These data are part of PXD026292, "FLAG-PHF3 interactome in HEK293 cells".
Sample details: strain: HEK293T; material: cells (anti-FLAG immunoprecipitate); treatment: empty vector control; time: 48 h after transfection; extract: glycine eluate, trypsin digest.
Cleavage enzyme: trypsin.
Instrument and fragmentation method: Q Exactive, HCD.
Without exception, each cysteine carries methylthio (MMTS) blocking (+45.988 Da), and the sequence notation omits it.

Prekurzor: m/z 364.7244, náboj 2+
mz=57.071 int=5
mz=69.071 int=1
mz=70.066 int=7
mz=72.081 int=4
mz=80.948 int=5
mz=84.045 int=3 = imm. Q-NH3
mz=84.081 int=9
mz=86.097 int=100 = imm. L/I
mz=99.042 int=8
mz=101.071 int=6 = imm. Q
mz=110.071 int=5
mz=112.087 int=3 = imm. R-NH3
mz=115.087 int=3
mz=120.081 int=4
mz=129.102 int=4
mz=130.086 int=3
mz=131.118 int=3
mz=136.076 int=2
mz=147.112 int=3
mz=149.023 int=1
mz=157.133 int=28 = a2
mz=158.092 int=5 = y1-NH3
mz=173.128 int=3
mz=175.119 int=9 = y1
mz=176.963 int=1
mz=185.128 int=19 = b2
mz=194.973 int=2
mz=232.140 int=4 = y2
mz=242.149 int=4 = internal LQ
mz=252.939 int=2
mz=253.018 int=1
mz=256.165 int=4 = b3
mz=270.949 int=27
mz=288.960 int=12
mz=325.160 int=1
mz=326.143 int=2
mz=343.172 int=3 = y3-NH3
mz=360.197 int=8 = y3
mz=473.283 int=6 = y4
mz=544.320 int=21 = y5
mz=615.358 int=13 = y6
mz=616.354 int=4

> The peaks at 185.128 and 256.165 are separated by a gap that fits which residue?
The separation is 71.037, consistent with alanine (A) at residue mass 71.037.

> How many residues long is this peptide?
The peptide has 7 residues.

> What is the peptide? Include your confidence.
LAALQGR (very strong)

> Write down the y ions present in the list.
y1, y2, y3, y4, y5 and y6.

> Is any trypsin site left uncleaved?
None were missed.